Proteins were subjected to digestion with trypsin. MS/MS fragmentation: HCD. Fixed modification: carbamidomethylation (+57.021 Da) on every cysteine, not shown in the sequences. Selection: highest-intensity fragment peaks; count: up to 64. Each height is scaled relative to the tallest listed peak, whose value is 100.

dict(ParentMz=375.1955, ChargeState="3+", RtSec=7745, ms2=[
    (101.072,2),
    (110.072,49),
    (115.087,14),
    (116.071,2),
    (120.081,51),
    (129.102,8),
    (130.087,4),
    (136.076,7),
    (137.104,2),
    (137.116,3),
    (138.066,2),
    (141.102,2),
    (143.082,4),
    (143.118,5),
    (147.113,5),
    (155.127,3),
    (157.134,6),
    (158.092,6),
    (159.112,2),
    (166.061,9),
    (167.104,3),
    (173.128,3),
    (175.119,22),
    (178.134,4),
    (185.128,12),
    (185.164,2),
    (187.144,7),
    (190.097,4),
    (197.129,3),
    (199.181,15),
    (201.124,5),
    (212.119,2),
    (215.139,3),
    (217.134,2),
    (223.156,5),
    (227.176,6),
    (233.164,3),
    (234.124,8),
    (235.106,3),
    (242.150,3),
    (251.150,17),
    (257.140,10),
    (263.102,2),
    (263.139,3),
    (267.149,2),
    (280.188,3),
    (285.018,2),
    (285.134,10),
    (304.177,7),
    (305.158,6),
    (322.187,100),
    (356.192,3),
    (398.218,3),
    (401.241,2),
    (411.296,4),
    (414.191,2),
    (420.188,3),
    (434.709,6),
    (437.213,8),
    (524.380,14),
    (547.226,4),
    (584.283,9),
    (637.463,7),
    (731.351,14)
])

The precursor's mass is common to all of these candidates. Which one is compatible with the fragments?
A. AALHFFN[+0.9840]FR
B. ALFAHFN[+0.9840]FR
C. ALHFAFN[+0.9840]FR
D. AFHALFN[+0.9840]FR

Answer: A
Matched b and y ions stand at 7 for A, 5 for B, 5 for C and 4 for D.

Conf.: near certain, 99%
Labelled peaks:
  110.072 immonium H
  115.087 a2
  120.081 immonium F
  143.082 b2
  157.134 internal AL-CO
  158.092 y1-NH3
  175.119 y1
  185.128 internal AL
  223.156 internal LH-CO
  235.106 internal FN[+0.9840]-CO
  251.150 internal LH
  257.140 internal HF-CO
  263.102 internal FN[+0.9840]
  285.134 internal HF
  304.177 y2-H2O
  305.158 y2-NH3
  322.187 y2
  398.218 internal LHF
  420.188 y3-NH3
  434.709 y6++
  437.213 y3
  547.226 internal HFFN[+0.9840]
  584.283 y4
  731.351 y5